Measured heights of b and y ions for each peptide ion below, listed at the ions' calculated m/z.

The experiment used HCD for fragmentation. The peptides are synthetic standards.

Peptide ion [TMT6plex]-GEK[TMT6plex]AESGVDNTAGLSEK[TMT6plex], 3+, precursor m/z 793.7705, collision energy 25
[
- 376.276;18 "y1"
- 387.250;2 "b3^2"
- 416.234;4 "b2"
- 417.250;1 "y6^2"
- 422.768;3 "b4^2"
- 467.774;1 "y7^2"
- 487.290;23 "b5^2"
- 505.318;13 "y2"
- 524.795;1 "y8^2"
- 530.806;7 "b6^2"
- 559.316;5 "b7^2"
- 592.350;44 "y3"
- 608.851;23 "b8^2"
- 666.364;100 "b9^2"
- 703.870;1 "y12^2"
- 705.434;9 "y4"
- 723.385;20 "b10^2"
- 762.456;40 "y5"
- 773.909;39 "b11^2"
- 809.428;42 "b12^2"
- 833.493;20 "y6"
- 837.939;21 "b13^2"
- 894.481;33 "b14^2"
- 934.541;5 "y7"
- 937.997;8 "b15^2"
- 982.539;3 "y15^2"
- 1002.518;9 "b16^2"
- 1048.584;24 "y8"
- 1163.611;6 "y9"
- 1319.700;2 "y11"
- 1331.721;1 "b9"
]

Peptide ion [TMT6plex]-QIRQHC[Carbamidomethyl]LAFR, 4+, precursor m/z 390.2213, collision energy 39
[
- 120.081;18 "F immonium"
- 175.119;100 "y1"
- 298.182;4 "b5^3"
- 314.211;35 "b3^2"
- 322.187;20 "y2"
- 351.526;1 "b6^3"
- 358.229;13 "b1"
- 378.240;23 "b4^2"
- 393.224;56 "y3"
- 446.769;45 "b5^2"
- 471.313;7 "b2"
- 506.309;22 "y4"
- 526.785;5 "b6^2"
- 627.414;3 "b3"
- 666.339;7 "y5"
- 755.473;4 "b4"
]

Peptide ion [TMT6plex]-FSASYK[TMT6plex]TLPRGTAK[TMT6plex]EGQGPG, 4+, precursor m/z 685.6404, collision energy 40
[
- 173.092;100 "y2"
- 230.114;55 "y3"
- 358.172;2 "y4"
- 377.239;38 "b1"
- 415.194;3 "y5"
- 464.271;17 "b2"
- 535.308;19 "b3"
- 537.320;10 "b10^3"
- 571.834;36 "b6^2"
- 622.358;67 "b7^2"
- 652.386;3 "y15^3"
- 678.900;47 "b8^2"
- 692.381;17 "y12^2"
- 706.741;3 "y16^3"
- 727.426;14 "b9^2"
- 735.751;9 "y17^3"
- 748.923;5 "y13^2"
- 759.430;7 "y18^3"
- 775.789;9 "b15^3"
- 788.441;31 "y19^3"
- 794.796;16 "b16^3"
- 799.447;10 "y14^2"
- 837.483;41 "b17^3"
- 856.490;41 "b18^3"
- 901.494;10 "y7"
- 920.030;5 "b13^2"
- 972.531;5 "y8"
- 1130.600;12 "y10"
- 1383.754;3 "y12"
]

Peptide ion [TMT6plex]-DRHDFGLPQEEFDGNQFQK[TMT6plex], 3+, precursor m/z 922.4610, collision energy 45
[
- 251.153;6 "b2^2"
- 319.682;7 "b3^2"
- 345.197;45 "b1"
- 376.276;93 "y1"
- 377.196;100 "b4^2"
- 450.730;18 "b5^2"
- 479.241;61 "b6^2"
- 501.298;34 "b2"
- 504.334;63 "y2"
- 535.783;29 "b7^2"
- 584.309;14 "b8^2"
- 638.357;14 "b3"
- 648.338;19 "b9^2"
- 651.403;46 "y3"
- 712.860;6 "b10^2"
- 753.384;65 "b4"
- 777.381;6 "b11^2"
- 779.461;13 "y4"
- 900.453;11 "b5"
- 950.526;18 "y6"
- 957.474;45 "b6"
- 1065.553;7 "y7"
- 1070.558;26 "b7"
- 1167.611;3 "b8"
]

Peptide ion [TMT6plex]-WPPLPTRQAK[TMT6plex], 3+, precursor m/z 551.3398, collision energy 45
[
- 288.189;1 "y3^2"
- 366.240;2 "y4^2"
- 376.276;37 "y1"
- 416.250;100 "b1"
- 447.313;27 "y2"
- 465.290;13 "y6^2"
- 513.302;10 "b2"
- 521.832;2 "y7^2"
- 539.324;1 "b7^2"
- 570.359;24 "y8^2"
- 575.371;25 "y3"
- 618.885;46 "y9^2"
- 723.439;11 "b4"
- 820.492;1 "b5"
- 832.520;1 "y5"
- 929.573;13 "y6"
- 1042.657;3 "y7"
- 1139.710;19 "y8"
- 1236.763;8 "y9"
]

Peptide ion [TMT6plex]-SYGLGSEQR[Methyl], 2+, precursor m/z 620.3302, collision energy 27
[
- 189.135;53 "y1"
- 317.193;100 "y2"
- 480.266;24 "b2"
- 533.268;7 "y4"
- 537.287;8 "b3"
- 590.289;28 "y5"
- 650.371;31 "b4"
- 703.373;8 "y6"
- 707.393;7 "b5"
- 760.395;21 "y7"
- 794.425;8 "b6"
- 923.458;77 "y8"
- 1051.526;27 "b8"
]

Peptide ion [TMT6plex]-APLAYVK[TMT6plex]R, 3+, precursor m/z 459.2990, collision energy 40
[
- 175.119;100 "y1"
- 266.692;4 "y2^2"
- 301.207;97 "b1"
- 316.226;3 "y3^2"
- 398.260;13 "b2"
- 489.819;6 "y6^2"
- 511.344;45 "b3"
- 532.377;3 "y2"
- 538.345;92 "y7^2"
- 582.381;64 "b4"
- 631.445;4 "y3"
- 745.445;30 "b5"
- 794.509;8 "y4"
- 844.513;8 "b6"
- 865.546;16 "y5"
- 978.630;6 "y6"
- 1075.682;9 "y7"
]

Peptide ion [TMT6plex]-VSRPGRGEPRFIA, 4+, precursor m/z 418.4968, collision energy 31
[
- 203.139;6 "y2"
- 286.690;55 "b3^2"
- 294.854;13 "b6^3"
- 302.184;3 "y5^2"
- 313.861;7 "b7^3"
- 329.239;18 "b1"
- 356.875;85 "b8^3"
- 363.727;3 "b5^2"
- 367.205;11 "y10^3"
- 416.271;15 "b2"
- 441.260;11 "b10^3"
- 448.249;7 "y12^3"
- 490.283;13 "b11^3"
- 501.778;8 "y9^2"
- 527.977;3 "b12^3"
- 534.809;3 "b8^2"
- 550.304;100 "y10^2"
- 603.361;59 "y5"
- 789.425;4 "y7"
]

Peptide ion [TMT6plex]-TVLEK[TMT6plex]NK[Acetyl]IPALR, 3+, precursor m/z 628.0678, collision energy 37
[
- 175.119;67 "y1"
- 228.650;2 "y4^2"
- 288.203;4 "y2"
- 331.218;22 "b1"
- 359.240;3 "y3"
- 430.286;18 "b2"
- 456.293;52 "y4"
- 515.339;11 "b5^2"
- 543.370;12 "b3"
- 569.377;14 "y5"
- 572.361;19 "b6^2"
- 605.895;22 "y8^2"
- 657.413;100 "b7^2"
- 670.417;11 "y9^2"
- 672.413;14 "b4"
- 713.955;81 "b8^2"
- 726.959;21 "y10^2"
- 739.482;9 "y6"
- 762.482;4 "b9^2"
- 776.493;22 "y11^2"
- 798.000;23 "b10^2"
- 853.525;14 "y7"
- 854.542;30 "b11^2"
]